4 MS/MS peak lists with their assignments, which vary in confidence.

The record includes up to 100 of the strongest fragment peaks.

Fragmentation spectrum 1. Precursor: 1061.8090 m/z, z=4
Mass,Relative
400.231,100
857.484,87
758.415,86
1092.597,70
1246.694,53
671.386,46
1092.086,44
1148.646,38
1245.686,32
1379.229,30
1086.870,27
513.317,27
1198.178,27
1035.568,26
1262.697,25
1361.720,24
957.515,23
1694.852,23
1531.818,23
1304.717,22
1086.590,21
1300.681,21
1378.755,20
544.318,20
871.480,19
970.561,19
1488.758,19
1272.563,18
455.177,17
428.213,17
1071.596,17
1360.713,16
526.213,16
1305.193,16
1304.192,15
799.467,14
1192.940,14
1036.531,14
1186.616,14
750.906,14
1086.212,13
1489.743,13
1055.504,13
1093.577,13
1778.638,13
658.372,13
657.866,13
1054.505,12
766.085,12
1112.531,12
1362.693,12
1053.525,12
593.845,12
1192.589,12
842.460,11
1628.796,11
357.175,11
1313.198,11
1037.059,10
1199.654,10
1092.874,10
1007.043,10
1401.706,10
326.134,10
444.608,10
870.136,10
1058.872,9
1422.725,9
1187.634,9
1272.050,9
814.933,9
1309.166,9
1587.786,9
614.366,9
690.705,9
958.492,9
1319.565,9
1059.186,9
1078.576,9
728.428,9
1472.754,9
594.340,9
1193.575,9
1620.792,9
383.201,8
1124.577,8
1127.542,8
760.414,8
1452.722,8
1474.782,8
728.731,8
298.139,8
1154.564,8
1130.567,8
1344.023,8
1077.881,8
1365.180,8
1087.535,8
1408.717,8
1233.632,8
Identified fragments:
| m/z | ion |
|---|---|
| 357.175 | internal AIGD |
| 383.201 | y3-NH3 |
| 400.231 | y3 |
| 513.317 | y4 |
| 544.318 | b10^2+ |
| 593.845 | b11^2+ |
| 614.366 | y5 |
| 657.866 | b12^2+ |
| 658.372 | b12^2+ isotope |
| 671.386 | y6 |
| 690.705 | b20^3+ |
| 750.906 | b13^2+ |
| 758.415 | y7 |
| 766.085 | b22^3+ |
| 814.933 | b15^2+ |
| 857.484 | y8 |
| 871.480 | b16^2+ |
| 957.515 | b18^2+ |
| 970.561 | y9 |
| 1007.043 | b19^2+ |
| 1035.568 | b20^2+ |
| 1071.596 | y10 |
| 1092.086 | b21^2+ |
| 1092.597 | b21^2+ isotope |
| 1148.646 | b22^2+ |
| 1198.178 | b23^2+ |
| 1262.697 | b24^2+ |
| 1300.681 | y12 |
| 1304.192 | b25-H2O^2+ |
| 1304.717 | b25-NH3^2+ |
| 1313.198 | b25^2+ |
| 1378.755 | b26^2+ |
| 1401.706 | y13 |
| 1472.754 | b28^2+ |
| 1488.758 | y14 |
Candidates, best first: {"RRHEGLPGLAVQWGAIGDVGILVETMSTNDTIVSGTLPQR": "99%"}
Formula: C184H303N55O58S
Source protein: Fatty acid synthase (FASN, P49327)
Residues: 2048-2087
Stretches of unproven order: R1-A10, G14-A15, G17-D18, N29-D30, P38-R40

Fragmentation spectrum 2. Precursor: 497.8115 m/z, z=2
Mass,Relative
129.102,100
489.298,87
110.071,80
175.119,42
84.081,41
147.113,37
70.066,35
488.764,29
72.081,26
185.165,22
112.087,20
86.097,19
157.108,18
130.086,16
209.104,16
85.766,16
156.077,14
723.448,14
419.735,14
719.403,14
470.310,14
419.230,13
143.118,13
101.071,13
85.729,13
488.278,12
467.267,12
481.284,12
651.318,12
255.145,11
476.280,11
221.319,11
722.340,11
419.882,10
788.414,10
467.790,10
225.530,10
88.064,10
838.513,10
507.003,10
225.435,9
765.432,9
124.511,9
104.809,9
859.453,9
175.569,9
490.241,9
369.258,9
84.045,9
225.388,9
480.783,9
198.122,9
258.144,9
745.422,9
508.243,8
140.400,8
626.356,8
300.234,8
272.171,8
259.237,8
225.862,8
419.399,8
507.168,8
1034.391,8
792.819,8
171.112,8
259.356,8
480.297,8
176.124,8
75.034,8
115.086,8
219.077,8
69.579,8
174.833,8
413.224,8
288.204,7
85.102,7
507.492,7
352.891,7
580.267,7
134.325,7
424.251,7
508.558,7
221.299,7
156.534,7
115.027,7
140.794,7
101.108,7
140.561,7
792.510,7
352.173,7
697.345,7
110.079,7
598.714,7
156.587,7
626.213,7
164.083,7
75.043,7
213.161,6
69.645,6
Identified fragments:
| m/z | ion |
|---|---|
| 70.066 | immonium P |
| 72.081 | immonium V |
| 84.045 | immonium E-H2O |
| 84.081 | immonium K-NH3 |
| 86.097 | immonium L/I |
| 101.108 | immonium K |
| 112.087 | immonium R-NH3 |
| 157.108 | y1-H2O |
| 175.119 | y1 |
| 176.124 | y1 isotope |
| 185.165 | a2 |
| 213.161 | b2 |
| 255.145 | y2-NH3 |
| 272.171 | y2 |
| 369.258 | b3 |
| 480.297 | b4-H2O |
| 481.284 | b4-NH3 |
| 489.298 | precursor-NH3^2+ |
| 626.356 | y5 |
| 723.448 | b6 |
| 765.432 | y6-NH3 |
Candidates, best first: {"VIREPKPR": "80%"}
Probable second peptide in the scan: HAEELAAQK, charge 2, m/z 498.76; its peaks: y1 147.113, b2 209.104, b5 580.267, b7 722.340, y7 788.414, y8 859.453

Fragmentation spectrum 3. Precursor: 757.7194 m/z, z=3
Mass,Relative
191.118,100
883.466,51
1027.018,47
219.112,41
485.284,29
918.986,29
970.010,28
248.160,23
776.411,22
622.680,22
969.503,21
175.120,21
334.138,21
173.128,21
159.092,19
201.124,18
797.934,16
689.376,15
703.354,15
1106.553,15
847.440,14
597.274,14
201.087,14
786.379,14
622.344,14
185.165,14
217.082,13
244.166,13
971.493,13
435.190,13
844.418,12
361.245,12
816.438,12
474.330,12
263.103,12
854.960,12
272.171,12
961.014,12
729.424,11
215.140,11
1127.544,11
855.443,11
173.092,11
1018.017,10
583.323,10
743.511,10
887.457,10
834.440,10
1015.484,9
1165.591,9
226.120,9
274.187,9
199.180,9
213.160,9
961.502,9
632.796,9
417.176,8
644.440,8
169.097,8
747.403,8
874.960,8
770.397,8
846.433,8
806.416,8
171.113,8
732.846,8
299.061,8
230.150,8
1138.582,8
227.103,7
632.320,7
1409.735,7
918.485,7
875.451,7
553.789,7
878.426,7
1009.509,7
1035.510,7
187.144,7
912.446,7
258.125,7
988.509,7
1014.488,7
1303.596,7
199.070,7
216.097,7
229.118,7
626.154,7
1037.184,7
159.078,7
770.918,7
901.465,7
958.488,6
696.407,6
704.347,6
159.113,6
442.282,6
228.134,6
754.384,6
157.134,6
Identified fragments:
| m/z | ion |
|---|---|
| 191.118 | a2 |
| 219.112 | b2 |
| 230.150 | y2-H2O |
| 248.160 | y2 |
| 334.138 | b3 |
| 361.245 | y3 |
| 417.176 | b4-H2O |
| 435.190 | b4 |
| 474.330 | y4 |
| 644.440 | y6 |
| 743.511 | y7 |
| 797.934 | y15^2+ |
| 846.433 | y16-NH3^2+ |
| 854.960 | y16^2+ |
| 874.960 | y17-NH3^2+ |
| 883.466 | y17^2+ |
| 918.986 | y18^2+ |
| 961.014 | y19-NH3^2+ |
| 969.503 | y19^2+ |
| 970.010 | y19^2+ isotope |
| 1018.017 | y20-H2O^2+ |
| 1027.018 | y20^2+ |
Candidates, best first: {"AFDTAGNGYCRSEGVVAVLLTK": "99%"}
Formula: C99H159N27O32S
Source protein: Fatty acid synthase (FASN, P49327)
Residues: 214-235
Stretches of unproven order: A1-F2, G8-V15, A17-V18, T21-K22

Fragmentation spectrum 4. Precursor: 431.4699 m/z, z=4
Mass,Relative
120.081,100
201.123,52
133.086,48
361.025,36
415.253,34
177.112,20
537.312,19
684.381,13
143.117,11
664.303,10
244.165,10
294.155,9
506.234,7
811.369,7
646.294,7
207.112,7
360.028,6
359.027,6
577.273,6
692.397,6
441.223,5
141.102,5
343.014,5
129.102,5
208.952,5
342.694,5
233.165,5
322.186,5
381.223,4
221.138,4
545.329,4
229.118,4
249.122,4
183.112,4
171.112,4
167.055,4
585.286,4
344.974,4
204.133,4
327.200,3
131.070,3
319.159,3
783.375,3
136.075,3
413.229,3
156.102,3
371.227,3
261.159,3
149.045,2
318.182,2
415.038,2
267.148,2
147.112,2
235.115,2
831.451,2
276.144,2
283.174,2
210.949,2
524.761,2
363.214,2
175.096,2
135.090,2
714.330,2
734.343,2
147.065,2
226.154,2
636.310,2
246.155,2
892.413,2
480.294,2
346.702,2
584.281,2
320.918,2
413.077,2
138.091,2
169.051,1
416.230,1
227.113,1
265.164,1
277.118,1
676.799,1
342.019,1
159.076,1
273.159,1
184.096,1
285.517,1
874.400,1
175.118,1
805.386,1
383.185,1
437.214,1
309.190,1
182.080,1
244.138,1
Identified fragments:
| m/z | ion |
|---|---|
| 120.081 | immonium F |
| 129.102 | y1-H2O |
| 147.112 | y1 |
| 201.123 | a2 |
| 226.154 | y2-H2O |
| 229.118 | b2 |
| 244.165 | y2 |
| 294.155 | internal GVH |
| 342.694 | y6^2+ |
| 363.214 | y3-H2O |
| 381.223 | y3 |
| 416.230 | y7^2+ |
| 441.223 | internal FGVH |
| 480.294 | y4 |
| 506.234 | internal SRFD |
| 537.312 | y5 |
| 684.381 | y6 |
| 734.343 | b6 |
| 805.386 | b7 |
| 831.451 | y7 |
| 874.400 | b8-H2O |
| 892.413 | b8 |
Candidates, best first: {"DLSRFDASFFGVHPK": "99%"}
Formula: C80H115N21O22
Source protein: Fatty acid synthase (FASN, P49327)
Residues: 56-70
Stretches of unproven order: D1-L2, S3-D6
Probable second peptide in the scan: GLFIIDGK, charge 2, m/z 431.75; its peaks: b2 171.112, y2 204.133, b3 318.182, y3 319.159, y5 545.329, y6 692.397

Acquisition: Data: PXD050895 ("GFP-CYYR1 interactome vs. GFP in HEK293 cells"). Sample from Homo sapiens. Protein cleavage by trypsin. Fragmentation was carried out by HCD, with Q Exactive HF-X as the instrument.